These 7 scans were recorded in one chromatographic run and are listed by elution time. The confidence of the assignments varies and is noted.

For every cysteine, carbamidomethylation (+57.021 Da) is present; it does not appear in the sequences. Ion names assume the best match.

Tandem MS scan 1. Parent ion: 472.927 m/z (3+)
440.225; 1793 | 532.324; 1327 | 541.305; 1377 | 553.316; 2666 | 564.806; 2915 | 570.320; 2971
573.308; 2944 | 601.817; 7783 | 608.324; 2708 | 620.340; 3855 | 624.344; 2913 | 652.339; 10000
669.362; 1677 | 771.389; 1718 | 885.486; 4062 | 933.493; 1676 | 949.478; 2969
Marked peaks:
y12^2+ 652.339
y11^2+ 601.817
y8-64 885.486
y12-64^2+ 620.340
y8 949.478
y10^2+ 573.308
y10-64^2+ 541.305
Putative peptide: ITGPVGKEMLM[Oxidation]PK (unlikely) or ITGPVGKEM[Oxidation]LMPK (unlikely)

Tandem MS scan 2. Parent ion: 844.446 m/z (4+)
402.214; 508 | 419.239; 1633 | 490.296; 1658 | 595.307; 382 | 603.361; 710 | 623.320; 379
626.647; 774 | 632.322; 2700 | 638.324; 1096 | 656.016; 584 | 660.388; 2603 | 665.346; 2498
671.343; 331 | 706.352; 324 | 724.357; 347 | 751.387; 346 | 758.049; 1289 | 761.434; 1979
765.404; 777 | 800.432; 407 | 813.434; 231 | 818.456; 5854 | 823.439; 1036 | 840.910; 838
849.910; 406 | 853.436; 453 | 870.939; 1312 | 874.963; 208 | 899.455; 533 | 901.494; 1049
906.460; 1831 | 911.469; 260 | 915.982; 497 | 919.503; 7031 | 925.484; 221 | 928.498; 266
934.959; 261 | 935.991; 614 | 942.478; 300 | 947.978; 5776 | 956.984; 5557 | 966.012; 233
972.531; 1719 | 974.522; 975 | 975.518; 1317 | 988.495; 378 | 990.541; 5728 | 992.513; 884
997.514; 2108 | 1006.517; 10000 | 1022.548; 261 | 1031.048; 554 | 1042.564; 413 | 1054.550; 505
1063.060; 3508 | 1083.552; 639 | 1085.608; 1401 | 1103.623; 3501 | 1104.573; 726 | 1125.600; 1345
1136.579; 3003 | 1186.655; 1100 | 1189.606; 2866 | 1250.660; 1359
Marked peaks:
b19^2+ 1006.517
y9 919.503
y8 818.456
b18-18^2+ 947.978
y10 990.541
b18^2+ 956.984
b20^2+ 1063.060
y11 1103.623
b21^2+ 1136.579
b11 1189.606
y6 660.388
b19-18^2+ 997.514
y7 761.434
b17^2+ 906.460
y10-18 972.531
y3 419.239
y11-18 1085.608
y12 1250.660
parent^3+ 1125.600
b16^2+ 870.939
b21^3+ 758.049
b18^3+ 638.324
y9-18 901.494
y5 603.361
y3-17 402.214
b20-17^2+ 1054.550
b11^2+ 595.307
internal-PKDPNA 623.320
b19^3+ 671.343
Putative peptide: LTGPVGKEM[Dioxidation]LMPKDPNATVIM[Oxidation]LATGTGIAPFR (unlikely) or LTGPVGKEMLM[Dioxidation]PKDPNATVIM[Oxidation]LATGTGIAPFR (unlikely)

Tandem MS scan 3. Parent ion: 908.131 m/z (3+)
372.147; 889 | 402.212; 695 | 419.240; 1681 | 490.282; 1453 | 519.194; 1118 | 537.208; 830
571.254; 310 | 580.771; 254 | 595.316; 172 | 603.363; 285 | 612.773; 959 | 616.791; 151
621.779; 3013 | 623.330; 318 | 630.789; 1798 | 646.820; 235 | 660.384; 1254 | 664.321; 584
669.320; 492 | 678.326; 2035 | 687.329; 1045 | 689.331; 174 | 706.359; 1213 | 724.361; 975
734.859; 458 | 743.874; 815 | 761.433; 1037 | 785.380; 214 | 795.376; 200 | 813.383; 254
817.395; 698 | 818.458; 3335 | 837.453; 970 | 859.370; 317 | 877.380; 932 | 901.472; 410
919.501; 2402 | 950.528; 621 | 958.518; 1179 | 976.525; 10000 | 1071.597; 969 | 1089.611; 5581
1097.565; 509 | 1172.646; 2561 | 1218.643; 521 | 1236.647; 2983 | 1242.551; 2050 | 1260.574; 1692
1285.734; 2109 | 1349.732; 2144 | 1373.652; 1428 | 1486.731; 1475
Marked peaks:
y10 976.525
y11 1089.611
y8 818.458
b11-18^2+ 621.779
y12 1236.647
y12-64 1172.646
y9 919.501
y13 1349.732
y13-64 1285.734
b11-18 1242.551
b12-18^2+ 678.326
b11^2+ 630.789
b11 1260.574
y3 419.240
b13 1486.731
y4 490.282
b12 1373.652
y6 660.384
y10-18 958.518
b4-18 519.194
b12^2+ 687.329
y7 761.433
y11-18 1071.597
b7 877.380
b4 537.208
b13^2+ 743.874
b14^2+ 817.395
y3-17 402.212
y12-18 1218.643
b13-18^2+ 734.859
b7-18 859.370
b10-18^2+ 571.254
y5 603.363
Putative peptide: EMLM[Dioxidation]PKDPNATIIM[Oxidation]LGTGTGIAPFR (likely) or EM[Dioxidation]LMPKDPNATIIM[Oxidation]LGTGTGIAPFR (unlikely)

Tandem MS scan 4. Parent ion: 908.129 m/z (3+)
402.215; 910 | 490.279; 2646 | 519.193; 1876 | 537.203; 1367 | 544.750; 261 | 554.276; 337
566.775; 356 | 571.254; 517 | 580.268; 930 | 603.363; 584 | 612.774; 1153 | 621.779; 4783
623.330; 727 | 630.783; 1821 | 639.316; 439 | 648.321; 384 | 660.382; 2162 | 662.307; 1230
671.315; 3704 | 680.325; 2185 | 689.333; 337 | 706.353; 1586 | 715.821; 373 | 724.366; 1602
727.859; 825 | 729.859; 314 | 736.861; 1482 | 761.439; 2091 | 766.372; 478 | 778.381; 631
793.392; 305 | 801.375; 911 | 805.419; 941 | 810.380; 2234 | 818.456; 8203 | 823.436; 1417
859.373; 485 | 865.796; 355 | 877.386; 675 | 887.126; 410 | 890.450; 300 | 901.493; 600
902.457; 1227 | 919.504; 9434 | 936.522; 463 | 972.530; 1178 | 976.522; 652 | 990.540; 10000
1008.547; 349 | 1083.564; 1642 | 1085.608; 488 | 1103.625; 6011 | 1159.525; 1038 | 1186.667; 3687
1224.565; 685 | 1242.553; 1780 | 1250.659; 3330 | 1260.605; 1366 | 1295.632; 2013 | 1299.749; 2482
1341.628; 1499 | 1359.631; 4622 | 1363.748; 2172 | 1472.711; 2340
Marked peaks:
y10 990.540
y9 919.504
y8 818.456
y11 1103.625
b11-18^2+ 621.779
b12 1359.631
b12-18^2+ 671.315
y12-64 1186.667
y12 1250.659
y4 490.279
y13-64 1299.749
b13 1472.711
b14^2+ 810.380
b12^2+ 680.325
y13 1363.748
y6 660.382
y7 761.439
b4-18 519.193
b11^2+ 630.783
b11-18 1242.553
b12-18 1341.628
b13^2+ 736.861
b4 537.203
parent-17^3+ 902.457
y10-18 972.530
b10 1159.525
b10^2+ 580.268
b14-18^2+ 801.375
y3-17 402.215
b13-18^2+ 727.859
b7 877.386
y9-18 901.493
y5 603.363
b10-18^2+ 571.254
y11-18 1085.608
b7-18 859.373
b9^2+ 544.750
Putative peptide: EMLM[Dioxidation]PKDPNATVIM[Oxidation]LATGTGIAPFR (probable)
Molecular formula: C118H196N30O37S3 | Calculated mass: 2721.3540 Da | Bond coverage: 15 of 24

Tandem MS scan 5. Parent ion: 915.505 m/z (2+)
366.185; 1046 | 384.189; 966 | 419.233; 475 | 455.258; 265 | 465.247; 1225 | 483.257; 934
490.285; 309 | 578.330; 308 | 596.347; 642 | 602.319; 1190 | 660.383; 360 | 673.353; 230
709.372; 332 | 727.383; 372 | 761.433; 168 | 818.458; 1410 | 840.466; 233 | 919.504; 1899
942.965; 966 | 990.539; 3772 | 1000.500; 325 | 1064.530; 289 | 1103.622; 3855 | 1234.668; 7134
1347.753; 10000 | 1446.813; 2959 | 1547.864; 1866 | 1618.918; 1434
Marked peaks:
y13 1347.753
y12 1234.668
y11 1103.622
y10 990.539
y14 1446.813
y9 919.504
y15 1547.864
y16 1618.918
y8 818.458
b5-18 465.247
b4 384.189
b5 483.257
b6 596.347
b7 727.383
y6 660.383
b7-18 709.372
y4 490.285
b6-18 578.330
b8 840.466
y7 761.433
Putative peptide: PNATVIMLATGTGIAPFR (confident)
Molecular formula: C82H136N22O23S | Calculated mass: 1828.9869 Da | Bond coverage: 12 of 17

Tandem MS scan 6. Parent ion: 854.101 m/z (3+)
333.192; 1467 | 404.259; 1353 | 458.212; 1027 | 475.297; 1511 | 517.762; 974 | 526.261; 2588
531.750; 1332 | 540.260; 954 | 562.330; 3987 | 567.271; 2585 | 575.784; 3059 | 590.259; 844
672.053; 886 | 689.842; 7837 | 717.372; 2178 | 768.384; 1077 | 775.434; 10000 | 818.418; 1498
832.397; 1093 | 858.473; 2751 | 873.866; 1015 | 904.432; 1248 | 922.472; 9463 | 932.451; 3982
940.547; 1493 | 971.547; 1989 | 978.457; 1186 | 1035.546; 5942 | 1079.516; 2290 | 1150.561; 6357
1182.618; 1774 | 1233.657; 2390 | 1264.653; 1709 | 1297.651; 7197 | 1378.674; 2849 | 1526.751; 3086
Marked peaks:
y9 775.434
y10 922.472
b13^2+ 689.842
y13 1297.651
b11 1150.561
y11 1035.546
y6 562.330
b9 932.451
b11^2+ 575.784
b13 1378.674
y10-64 858.473
b11-17^2+ 567.271
y13-64 1233.657
b10 1079.516
b7 717.372
y12 1182.618
y5 475.297
b8 818.418
internal-KGF 333.192
y4 404.259
b10-17^2+ 531.750
b9-17^2+ 458.212
b10^2+ 540.260
Putative peptide: TPGEKGFTNFALDFLM[Oxidation]GGVSAAVSK (probable)
Molecular formula: C115H178N28O36S | Calculated mass: 2559.2679 Da | Bond coverage: 13 of 24

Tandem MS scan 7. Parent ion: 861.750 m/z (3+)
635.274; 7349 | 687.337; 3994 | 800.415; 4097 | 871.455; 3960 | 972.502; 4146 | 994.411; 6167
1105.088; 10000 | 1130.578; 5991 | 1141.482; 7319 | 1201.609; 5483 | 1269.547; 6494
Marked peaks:
b10 1141.482
b11 1269.547
b9 994.411
y12 1130.578
y13 1201.609
y10 972.502
y8 800.415
y7 687.337
y9 871.455
Putative peptide: YSGISYADLFQLASATAIEEAGGPK plus an aluminium ion in place of three protons (+23.958 Da), site not determined (possible)

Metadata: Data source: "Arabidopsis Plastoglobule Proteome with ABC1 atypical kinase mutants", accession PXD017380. The origin of the sample is Arabidopsis thaliana. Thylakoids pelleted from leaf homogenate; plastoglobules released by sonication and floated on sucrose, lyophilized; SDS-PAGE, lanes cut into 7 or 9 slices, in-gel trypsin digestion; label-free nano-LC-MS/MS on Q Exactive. Sample details: strain: Col-0; time: 2.5 weeks growth; medium: soil, 16 hour photoperiod. The digestion used trypsin. The instrument was Q Exactive.